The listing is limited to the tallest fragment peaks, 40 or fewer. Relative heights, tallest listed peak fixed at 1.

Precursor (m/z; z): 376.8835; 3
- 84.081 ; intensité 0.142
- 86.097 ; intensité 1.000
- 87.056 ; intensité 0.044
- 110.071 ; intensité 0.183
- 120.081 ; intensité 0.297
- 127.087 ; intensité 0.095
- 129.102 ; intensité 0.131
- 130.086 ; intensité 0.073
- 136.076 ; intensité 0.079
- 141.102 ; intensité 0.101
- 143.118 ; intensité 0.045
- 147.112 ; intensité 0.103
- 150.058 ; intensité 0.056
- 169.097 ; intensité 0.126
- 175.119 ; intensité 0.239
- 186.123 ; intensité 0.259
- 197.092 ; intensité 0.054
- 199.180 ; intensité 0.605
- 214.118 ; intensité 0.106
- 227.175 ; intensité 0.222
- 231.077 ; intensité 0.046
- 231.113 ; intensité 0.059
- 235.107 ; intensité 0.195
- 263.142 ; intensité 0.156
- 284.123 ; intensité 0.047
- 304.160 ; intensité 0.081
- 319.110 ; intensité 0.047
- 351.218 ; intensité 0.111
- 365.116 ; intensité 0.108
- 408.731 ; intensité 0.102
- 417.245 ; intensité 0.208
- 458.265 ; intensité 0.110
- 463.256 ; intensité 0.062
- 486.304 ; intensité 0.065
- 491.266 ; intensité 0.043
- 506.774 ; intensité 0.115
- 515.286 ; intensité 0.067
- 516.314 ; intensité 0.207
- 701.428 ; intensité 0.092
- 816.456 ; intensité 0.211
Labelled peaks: y1 +R at 175.119 | y2 +E at 304.160 | y3 +L at 417.245 | y4 +V at 516.314 | y5 +K[Carbamidomethyl] at 701.428 | y5++ at 351.218 | y6 +D at 816.456 | y6++ at 408.731 | y7++ +V at 458.265 | y8++ +N at 515.286 | b2 +VN at 214.118 | y8-NH3++ at 506.774 | b2-NH3 at 197.092 | a2 at 186.123 | imm(L/I) at 86.097 | imm(N) at 87.056
Best hit: VNVDK[Carbamidomethyl]VLER
Est. probability: 90%
Modified residues: carbamidomethylation on K5; Measured neutral mass: 1127.629 Da

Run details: Species of origin: Mus musculus. Enzymatic digestion was performed using trypsin. For these measurements the instrument was Q Exactive Plus and fragmentation was done by HCD.